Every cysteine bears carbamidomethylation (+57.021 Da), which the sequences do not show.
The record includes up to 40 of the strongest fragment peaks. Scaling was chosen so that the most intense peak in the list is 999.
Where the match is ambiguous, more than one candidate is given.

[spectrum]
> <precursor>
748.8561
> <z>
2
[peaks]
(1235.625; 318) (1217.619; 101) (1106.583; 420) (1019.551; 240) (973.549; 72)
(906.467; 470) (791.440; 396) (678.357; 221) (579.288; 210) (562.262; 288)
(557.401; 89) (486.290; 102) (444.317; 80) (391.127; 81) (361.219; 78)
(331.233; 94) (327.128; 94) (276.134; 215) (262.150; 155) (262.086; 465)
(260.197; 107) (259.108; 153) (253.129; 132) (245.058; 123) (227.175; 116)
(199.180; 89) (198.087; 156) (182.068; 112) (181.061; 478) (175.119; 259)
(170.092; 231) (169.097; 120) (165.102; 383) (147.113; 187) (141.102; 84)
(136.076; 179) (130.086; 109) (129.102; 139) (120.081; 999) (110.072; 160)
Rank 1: NM[Oxidation]ESLDLVW[Dioxidation]VSR, fairly confident, 90%
Mods: oxidation on M2 and dioxidation on W9 | Calculated mass: 1495.6977 Da | Mass error: -0.0 ppm | Intensity explained: 48% | Bonds covered: 10 of 11 | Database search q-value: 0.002 | Precursor neutral mass: 1495.698 Da | Residues whose order the peaks leave open: N1-M2
Annotated peaks: y_1 175.119; b_2-CH4SO 198.087; b_2-NH3 245.058; b_2 262.086; y_2 262.150; b_3-CH4SO 327.128; y_3 361.219; b_3 391.127; y_4-NH3 562.262; y_4 579.288; y_5 678.357; y_6 791.440; y_7 906.467; y_8 1019.551; y_9 1106.583; y_10-H2O 1217.619; y_10 1235.625

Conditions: The study covers Spodoptera frugiperda and Trichoplusia ni. The sample: strain: Sf21; material: cells; extract: tryptic peptides, high pH reversed-phase prefractionated; method: MaxQuant Andromeda peak list, HCD FTMS. Proteins were proteolysed with trypsin. Fragment peaks have been charge-reduced to 1+ wherever their charge could be determined.